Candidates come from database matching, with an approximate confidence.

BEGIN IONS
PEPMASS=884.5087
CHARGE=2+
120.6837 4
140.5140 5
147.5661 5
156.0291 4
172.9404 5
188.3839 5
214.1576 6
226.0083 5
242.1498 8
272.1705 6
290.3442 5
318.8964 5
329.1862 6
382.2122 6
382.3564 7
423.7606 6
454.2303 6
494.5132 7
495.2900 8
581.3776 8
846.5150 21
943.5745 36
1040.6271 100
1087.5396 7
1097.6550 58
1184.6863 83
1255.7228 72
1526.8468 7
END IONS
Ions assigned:
y2 272.1705
y5 581.3776
y8 846.5150
y9 943.5745
y10 1040.6271
y11 1097.6550
y12 1184.6863
y13 1255.7228
y16 1526.8468
b2 242.1498
b3 329.1862
b4-18 382.2122
b5-18 495.2900
a2 214.1576
Call: QLSALASGPPPPAPIVPR
Probability: 99%
Not ruled out: none
Calculated monoisotopic mass: 1767.0043 Da; Explained intensity: 85%; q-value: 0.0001; Measured neutral mass: 1767.003 Da; Order taken from the database: Q1-L2, A4-L5, P11-A13, P14-V16, P17-R18

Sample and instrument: Organisms in this study: Spodoptera frugiperda and Trichoplusia ni. The sample: strain: High Five; material: cells; extract: tryptic peptides, high pH reversed-phase prefractionated; method: MaxQuant Andromeda peak list, HCD FTMS. Proteolysis was carried out with trypsin. The peak lists were processed by MaxQuant, which moves fragments of known charge to their 1+ m/z.